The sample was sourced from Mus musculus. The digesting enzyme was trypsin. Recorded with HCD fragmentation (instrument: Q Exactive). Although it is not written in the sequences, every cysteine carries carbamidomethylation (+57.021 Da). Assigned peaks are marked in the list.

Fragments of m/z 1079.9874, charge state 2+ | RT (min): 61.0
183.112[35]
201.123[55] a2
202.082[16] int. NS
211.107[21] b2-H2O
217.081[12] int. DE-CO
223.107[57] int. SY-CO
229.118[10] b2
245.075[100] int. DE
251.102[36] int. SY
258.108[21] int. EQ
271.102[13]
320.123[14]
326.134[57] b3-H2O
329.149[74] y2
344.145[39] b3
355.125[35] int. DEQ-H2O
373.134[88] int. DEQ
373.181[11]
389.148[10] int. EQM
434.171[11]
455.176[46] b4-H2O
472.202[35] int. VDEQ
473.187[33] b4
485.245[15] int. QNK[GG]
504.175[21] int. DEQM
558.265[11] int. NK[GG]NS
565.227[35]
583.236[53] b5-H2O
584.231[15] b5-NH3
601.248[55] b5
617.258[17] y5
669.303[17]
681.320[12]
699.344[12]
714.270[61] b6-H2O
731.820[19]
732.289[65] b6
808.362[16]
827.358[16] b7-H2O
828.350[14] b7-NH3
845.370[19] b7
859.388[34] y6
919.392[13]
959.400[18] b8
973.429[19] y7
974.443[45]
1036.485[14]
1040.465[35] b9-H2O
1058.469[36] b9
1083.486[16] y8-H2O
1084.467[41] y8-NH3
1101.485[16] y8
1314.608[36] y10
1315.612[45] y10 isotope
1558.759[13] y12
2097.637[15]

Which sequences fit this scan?
EVDEQMLNVQNK[GG]NSSYF (99%)

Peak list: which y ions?
y2, y5, y6, y7, y8, y10 and y12.

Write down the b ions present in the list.
b2, b3, b4, b5, b6, b7, b8 and b9.

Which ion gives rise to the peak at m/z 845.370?
The annotation at m/z 845.370 is b7, which stands for the first 7 residues (EVDEQML), charge 1+.